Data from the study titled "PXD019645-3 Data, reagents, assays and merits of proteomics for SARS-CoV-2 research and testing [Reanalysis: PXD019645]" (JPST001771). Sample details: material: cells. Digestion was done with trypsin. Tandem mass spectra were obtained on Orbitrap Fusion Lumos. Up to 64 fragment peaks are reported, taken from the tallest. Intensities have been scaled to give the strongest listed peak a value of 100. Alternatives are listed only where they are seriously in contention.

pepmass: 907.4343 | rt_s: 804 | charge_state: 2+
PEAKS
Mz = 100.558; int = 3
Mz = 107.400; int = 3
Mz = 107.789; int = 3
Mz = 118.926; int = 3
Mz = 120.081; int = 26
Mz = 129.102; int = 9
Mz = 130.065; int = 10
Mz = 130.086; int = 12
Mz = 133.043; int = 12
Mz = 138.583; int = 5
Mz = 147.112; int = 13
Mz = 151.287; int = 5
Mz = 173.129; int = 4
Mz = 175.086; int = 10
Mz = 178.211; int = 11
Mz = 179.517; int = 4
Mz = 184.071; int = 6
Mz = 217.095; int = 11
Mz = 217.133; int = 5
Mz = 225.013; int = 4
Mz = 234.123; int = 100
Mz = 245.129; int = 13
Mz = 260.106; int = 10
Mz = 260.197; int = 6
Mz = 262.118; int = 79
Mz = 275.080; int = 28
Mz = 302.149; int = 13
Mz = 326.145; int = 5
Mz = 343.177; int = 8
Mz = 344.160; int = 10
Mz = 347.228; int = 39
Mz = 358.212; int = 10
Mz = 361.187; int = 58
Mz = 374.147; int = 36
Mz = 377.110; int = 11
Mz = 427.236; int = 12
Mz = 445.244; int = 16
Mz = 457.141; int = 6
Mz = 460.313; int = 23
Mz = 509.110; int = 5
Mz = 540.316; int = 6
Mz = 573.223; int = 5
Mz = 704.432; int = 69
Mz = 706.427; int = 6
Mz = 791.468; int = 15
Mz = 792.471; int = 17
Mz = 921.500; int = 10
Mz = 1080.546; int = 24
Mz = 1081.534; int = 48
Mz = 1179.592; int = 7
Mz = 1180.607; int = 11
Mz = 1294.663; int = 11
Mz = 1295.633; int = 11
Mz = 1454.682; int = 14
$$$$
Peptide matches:
#1 NFVC[Carbamidomethyl]NVC[Carbamidomethyl]ESPFLSIK (very high)
Elemental formula: C80H124N20O24S2; Calculated monoisotopic mass: 1812.8539 Da; Precursor mass error: +0.1 ppm; Neutral mass: 1812.854 Da; Order not fixed by the main ion series: N1-F2, C4-V6, C7-E8, P10-F11
What each peak is:
120.08 → F immonium
129.10 → y1-H2O
130.09 → y1-NH3
133.04 → C(cam) immonium
147.11 → y1
217.13 → int(PF-CO)
234.12 → a2
245.13 → int(PF)
260.11 → int(VC[Carbamidomethyl])
260.20 → y2
262.12 → b2
275.08 → int(C[Carbamidomethyl]N)
343.18 → b3-H2O
344.16 → b3-NH3
347.23 → y3
358.21 → int(PFL)
361.19 → b3
374.15 → int(VC[Carbamidomethyl]N)
377.11 → int(C[Carbamidomethyl]ES)
445.24 → int(SPFL)
460.31 → y4
704.43 → y6
791.47 → y7
1080.55 → y9